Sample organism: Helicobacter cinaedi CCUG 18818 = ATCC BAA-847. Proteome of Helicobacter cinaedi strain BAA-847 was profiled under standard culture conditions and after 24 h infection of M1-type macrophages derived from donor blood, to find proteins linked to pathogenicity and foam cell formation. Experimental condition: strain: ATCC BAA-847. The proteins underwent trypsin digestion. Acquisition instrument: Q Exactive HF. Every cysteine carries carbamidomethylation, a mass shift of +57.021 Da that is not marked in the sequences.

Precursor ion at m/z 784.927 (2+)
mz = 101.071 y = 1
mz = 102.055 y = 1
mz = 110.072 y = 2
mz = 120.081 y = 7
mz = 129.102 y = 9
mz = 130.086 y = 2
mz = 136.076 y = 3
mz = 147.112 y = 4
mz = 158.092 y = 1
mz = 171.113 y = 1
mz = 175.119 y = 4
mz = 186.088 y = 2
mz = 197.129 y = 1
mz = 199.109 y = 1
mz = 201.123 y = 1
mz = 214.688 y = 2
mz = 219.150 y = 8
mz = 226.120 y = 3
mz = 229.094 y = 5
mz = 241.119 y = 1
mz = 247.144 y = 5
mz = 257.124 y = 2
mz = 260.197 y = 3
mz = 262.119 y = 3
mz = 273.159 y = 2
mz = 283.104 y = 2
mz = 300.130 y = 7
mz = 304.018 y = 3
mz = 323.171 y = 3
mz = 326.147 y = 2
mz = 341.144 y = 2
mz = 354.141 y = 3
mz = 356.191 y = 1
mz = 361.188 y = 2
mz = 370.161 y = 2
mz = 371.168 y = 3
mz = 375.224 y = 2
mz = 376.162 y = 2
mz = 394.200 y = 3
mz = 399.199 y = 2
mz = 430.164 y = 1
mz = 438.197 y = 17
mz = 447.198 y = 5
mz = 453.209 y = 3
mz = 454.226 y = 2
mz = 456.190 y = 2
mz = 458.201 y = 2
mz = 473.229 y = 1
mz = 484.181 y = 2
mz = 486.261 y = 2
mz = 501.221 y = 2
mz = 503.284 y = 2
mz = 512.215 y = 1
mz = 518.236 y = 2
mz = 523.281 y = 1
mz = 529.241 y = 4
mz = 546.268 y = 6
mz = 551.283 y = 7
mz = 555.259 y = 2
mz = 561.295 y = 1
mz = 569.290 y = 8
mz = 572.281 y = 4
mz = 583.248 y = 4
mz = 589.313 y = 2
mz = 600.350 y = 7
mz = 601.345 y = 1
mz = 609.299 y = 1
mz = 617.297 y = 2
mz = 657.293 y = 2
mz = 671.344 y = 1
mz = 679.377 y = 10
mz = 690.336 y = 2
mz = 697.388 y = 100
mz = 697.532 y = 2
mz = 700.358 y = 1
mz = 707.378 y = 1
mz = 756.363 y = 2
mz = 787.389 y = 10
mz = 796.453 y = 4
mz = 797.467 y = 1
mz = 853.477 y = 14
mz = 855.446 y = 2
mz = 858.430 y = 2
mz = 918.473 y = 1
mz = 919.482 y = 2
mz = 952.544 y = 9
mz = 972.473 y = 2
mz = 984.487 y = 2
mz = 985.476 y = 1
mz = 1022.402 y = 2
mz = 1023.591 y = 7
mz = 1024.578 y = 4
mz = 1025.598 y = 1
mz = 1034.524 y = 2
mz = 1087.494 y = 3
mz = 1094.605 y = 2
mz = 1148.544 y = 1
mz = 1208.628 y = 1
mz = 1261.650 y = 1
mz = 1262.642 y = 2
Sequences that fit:
1) VFNNAAVGVPPQDLK, probability 99%
PTMs: none; Elemental formula: C71H113N19O21; Theoretical neutral mass: 1567.8358 Da; From protein: Acyl-[acyl-carrier-protein]--UDP-N-acetylglucosamine O-acyltransferase (lpxA, A0AAI8MPU1); Position in protein: 58-72; Species: Helicobacter cinaedi
Identified fragments:
101.071 imm(Q)
120.081 imm(F)
129.102 y1-H2O
130.086 y1-NH3
147.112 y1
158.092 int(NA-CO)
171.113 int(AV)
186.088 int(NA)
197.129 int(VP)
219.150 a2
226.120 int(PQ)
229.094 int(NN)
247.144 b2
257.124 int(NAA)
260.197 y2
262.119 int(FN)
300.130 int(NNA)
323.171 int(PPQ)
341.144 int(PQD)
356.191 int(NAAV)
361.188 b3
371.168 int(NNAA)
375.224 y3
376.162 int(FNN)
438.197 int(PPQD)
447.198 int(FNNA)
458.201 b4-NH3
486.261 y4-NH3
503.284 y4
529.241 b5-NH3
546.268 b5
551.283 int(PPQDL)
589.313 a6
617.297 b6
679.377 y6-H2O
697.388 y6
756.363 b8-NH3
796.453 y7
853.477 y8
855.446 b9-NH3
952.544 y9
1023.591 y10
1094.605 y11